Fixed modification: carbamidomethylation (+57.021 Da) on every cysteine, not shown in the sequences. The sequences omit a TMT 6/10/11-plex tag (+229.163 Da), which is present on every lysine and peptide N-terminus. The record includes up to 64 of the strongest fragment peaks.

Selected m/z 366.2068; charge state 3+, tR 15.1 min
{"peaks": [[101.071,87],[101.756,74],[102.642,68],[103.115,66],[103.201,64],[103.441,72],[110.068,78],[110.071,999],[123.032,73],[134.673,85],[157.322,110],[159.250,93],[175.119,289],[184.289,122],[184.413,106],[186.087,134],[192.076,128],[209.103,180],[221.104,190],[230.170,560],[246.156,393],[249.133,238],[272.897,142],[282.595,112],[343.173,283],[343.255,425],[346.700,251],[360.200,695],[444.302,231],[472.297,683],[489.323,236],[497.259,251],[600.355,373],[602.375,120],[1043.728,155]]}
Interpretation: IEQHNAR
Conf.: 0.99
Molecular formula: C43[13C]4H78N15[15N]O14
From protein: Carbohydrate kinase PfkB domain-containing protein (KHK, A0ABI7XFM4)
Organism: Felis catus
Precursor neutral mass: 1095.599 Da
Stretches of unproven order: none
Annotated peaks:
110.071  immonium H
360.200  y3+
472.297  b2+
230.170  whole tag
343.255  b1+
246.156  y2+
600.355  b3+
175.119  y1+
343.173  y3-NH3+
497.259  y4+
249.133  y4++
444.302  a2+
186.087  int. NA
101.071  immonium Q

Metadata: Sample organism: Felis catus. Experimental condition: material: kidney medulla. Protease: trypsin. Acquisition instrument: Orbitrap Fusion Lumos.